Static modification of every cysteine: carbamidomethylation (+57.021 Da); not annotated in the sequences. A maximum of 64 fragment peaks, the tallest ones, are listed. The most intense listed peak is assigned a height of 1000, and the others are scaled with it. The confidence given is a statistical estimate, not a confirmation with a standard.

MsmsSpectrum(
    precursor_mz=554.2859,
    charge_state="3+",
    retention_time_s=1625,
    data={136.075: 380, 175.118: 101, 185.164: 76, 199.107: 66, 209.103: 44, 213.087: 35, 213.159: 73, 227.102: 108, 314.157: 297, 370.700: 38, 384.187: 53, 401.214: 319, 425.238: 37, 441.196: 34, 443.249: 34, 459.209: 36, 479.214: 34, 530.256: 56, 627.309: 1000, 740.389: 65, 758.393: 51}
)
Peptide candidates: {"LVETLDSYIPEPER": "very strong, 99%"}
Modifications: none
Elemental formula: C74H117N17O26
Calculated monoisotopic mass: 1659.8356 Da
Residues the ladder does not order: L1-V2, E3-T4, L5-S7, P12-E13
Fragment ions:
* 136.075 = imm(Y)
* 175.118 = y1
* 185.164 = a2
* 199.107 = internal PE-CO
* 213.159 = b2
* 227.102 = internal PE
* 314.157 = y5(2+)
* 370.700 = y6(2+)
* 384.187 = y3-NH3
* 401.214 = y3
* 425.238 = b4-H2O
* 443.249 = b4
* 459.209 = internal ETLD
* 479.214 = internal LDSY
* 530.256 = y4
* 627.309 = y5
* 740.389 = y6
* 758.393 = b7

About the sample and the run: Sample details: material: biological traces on historical clothing; extract: SDS-PAGE single band, trypsin digest. Protein cleavage by trypsin. Instrument | Orbitrap Astral.